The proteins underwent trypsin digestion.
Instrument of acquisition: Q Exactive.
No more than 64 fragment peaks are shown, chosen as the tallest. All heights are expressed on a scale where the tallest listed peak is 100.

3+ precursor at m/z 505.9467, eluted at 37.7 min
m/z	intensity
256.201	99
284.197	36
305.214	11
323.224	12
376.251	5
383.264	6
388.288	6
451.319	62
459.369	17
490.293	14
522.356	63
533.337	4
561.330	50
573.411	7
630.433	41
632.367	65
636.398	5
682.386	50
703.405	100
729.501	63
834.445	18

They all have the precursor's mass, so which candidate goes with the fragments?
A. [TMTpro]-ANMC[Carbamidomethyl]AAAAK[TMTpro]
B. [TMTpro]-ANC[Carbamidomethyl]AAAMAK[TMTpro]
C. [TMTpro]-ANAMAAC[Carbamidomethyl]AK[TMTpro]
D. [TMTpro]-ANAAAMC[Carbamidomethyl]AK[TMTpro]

D
Match counts for b and y ions: 4 for A, 4 for B, 7 for C and 9 for D.

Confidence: very strong, 99%
Fragment matches:
- 305.214: whole tag
- 376.251: b1
- 451.319: y1
- 490.293: b2
- 522.356: y2
- 533.337: a3
- 561.330: b3
- 632.367: b4
- 682.386: y3
- 703.405: b5
- 834.445: b6